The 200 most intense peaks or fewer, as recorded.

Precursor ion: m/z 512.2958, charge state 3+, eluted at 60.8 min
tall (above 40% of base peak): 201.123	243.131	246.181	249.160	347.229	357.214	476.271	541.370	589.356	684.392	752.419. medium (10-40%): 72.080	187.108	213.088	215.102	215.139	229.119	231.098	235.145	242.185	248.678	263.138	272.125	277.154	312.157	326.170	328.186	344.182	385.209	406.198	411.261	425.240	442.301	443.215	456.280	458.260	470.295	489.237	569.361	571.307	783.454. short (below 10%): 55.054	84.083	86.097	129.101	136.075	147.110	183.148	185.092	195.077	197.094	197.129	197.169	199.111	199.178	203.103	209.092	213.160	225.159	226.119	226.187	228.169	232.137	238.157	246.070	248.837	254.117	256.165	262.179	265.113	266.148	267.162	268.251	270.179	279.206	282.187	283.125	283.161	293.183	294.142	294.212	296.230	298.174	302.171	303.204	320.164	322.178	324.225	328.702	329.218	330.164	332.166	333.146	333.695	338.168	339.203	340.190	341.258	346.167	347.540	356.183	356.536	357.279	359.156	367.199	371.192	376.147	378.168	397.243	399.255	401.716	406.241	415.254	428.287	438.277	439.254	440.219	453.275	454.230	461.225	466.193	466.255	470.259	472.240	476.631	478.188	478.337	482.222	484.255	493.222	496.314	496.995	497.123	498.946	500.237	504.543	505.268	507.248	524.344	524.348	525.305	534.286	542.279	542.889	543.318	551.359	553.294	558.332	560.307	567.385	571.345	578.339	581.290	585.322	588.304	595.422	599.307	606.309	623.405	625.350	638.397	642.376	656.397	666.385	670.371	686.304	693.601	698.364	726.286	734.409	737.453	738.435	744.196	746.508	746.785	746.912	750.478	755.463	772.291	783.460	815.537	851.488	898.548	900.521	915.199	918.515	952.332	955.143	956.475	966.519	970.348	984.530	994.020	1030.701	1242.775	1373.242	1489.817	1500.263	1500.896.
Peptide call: LKDLVDVYLETVK
Confidence: near certain
Other contenders: none
PTMs: none
Elemental formula: C71H119N15O22
Calculated mass: 1533.8654 Da
Error: +0.1 ppm
Bonds covered: 11 of 12
Observed mass: 1533.866 Da
Residues whose order the peaks leave open: L1-K2
Ion assignments: 72.080: imm(V), 86.097: imm(L/I), 129.101: y(1)-H2O+, 136.075: imm(Y), 147.110: y(1)+, 187.108: int VD-CO, 201.123: int TV, 203.103: int ET-CO, 213.088: int ET-H2O, 213.160: int LV, 215.102: int VD, 215.139: int LE-CO, 225.159: b(2)-NH3+, 228.169: y(2)-H2O+, 229.119: int DL, 231.098: int ET, 235.145: int VY-CO, 242.185: b(2)+, 243.131: int LE, 246.181: y(2)+, 249.160: int YL-CO, 263.138: int VY, 277.154: int YL, 312.157: int ETV-H2O, 326.170: int LET-H2O, 328.186: int DLV, 329.218: a(3)+, 330.164: int ETV, 333.695: b(6)-H2O++, 339.203: b(3)-H2O+, 340.190: b(3)-NH3+, 344.182: int LET, 347.229: y(3)+, 357.214: b(3)+, 378.168: int DVY, 406.198: int YLE, 442.301: a(4)+, 443.215: int DLVD, 453.275: b(4)-NH3+, 456.280: int KDLV, 458.260: y(4)-H2O+, 470.295: b(4)+, 476.271: y(4)+, 505.268: int VYLE, 507.248: int YLET, 541.370: a(5)+, 551.359: b(5)-H2O+, 569.361: b(5)+, 571.345: y(5)-H2O+, 589.356: y(5)+, 656.397: a(6)+, 666.385: b(6)-H2O+, 684.392: b(6)+, 734.409: y(6)-H2O+, 752.419: y(6)+, 755.463: a(7)+, 783.454: b(7)+, 851.488: y(7)+, 966.519: y(8)+

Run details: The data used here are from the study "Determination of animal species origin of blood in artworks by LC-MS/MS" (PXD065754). Conditions of this sample: extract: tryptic peptide digest. The peptides result from digestion with trypsin. Instrument for these spectra: timsTOF HT.